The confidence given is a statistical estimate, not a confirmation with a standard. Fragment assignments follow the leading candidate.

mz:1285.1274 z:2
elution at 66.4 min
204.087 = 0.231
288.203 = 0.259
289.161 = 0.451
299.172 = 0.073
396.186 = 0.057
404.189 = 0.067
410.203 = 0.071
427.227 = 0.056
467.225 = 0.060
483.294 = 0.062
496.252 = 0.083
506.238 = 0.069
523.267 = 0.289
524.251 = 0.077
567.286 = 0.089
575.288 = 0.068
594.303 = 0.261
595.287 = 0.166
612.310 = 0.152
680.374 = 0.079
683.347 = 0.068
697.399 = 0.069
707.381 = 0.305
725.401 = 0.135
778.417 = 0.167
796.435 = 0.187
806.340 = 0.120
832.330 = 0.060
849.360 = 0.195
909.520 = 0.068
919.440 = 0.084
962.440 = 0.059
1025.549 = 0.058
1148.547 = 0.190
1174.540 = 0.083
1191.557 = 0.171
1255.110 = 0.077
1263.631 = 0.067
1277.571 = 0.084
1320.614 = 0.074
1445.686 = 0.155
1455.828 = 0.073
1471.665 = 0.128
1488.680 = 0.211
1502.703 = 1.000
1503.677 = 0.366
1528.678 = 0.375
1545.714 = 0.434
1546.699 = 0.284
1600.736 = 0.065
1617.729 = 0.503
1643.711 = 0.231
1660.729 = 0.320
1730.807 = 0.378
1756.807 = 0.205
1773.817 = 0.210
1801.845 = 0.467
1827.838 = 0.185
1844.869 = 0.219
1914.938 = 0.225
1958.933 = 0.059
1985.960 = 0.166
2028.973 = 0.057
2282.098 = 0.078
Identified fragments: 289.16 is y2, 1545.71 is y13, 1528.68 is y13-NH3, 1660.73 is y14, 707.38 is b9-H2O, 523.27 is b7-H2O, 594.30 is b8-H2O, 1643.71 is y14-NH3, 1844.87 is y16, 1488.68 is y12, 1773.82 is y15, 1756.81 is y15-NH3, 849.36 is y6, 796.44 is b10, 1827.84 is y16-NH3, 1191.56 is y9, 778.42 is b10-H2O, 595.29 is b8-NH3, 612.31 is b8, 725.40 is b9, 1471.67 is y12-NH3, 1174.54 is y9-NH3, 524.25 is b7-NH3, 1320.61 is y10, 299.17 is int GGLA, 697.40 is a9, 909.52 is b11, 575.29 is y4, 404.19 is y3, 832.33 is y6-NH3, 962.44 is y7, 2028.97 is y18
Interpretation: GAGQGGLALAIDGPAETQINC(+57.02)K(+43.01)DNR (90%)
PTMs: carbamidomethylation on C21 and carbamylation on K22; Elemental formula: C104H173N35O39S; Precursor mass error: +2.0 ppm; Precursor neutral mass: 2568.240 Da; Order not shown by the fragments: G1-L7, P14-A15, T17-Q18, N20-C21, N24-R25

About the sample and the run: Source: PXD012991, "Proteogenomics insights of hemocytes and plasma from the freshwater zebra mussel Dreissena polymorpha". The sample was obtained from Dreissena polymorpha. The enzyme used for digestion was trypsin. These spectra were measured on Q Exactive.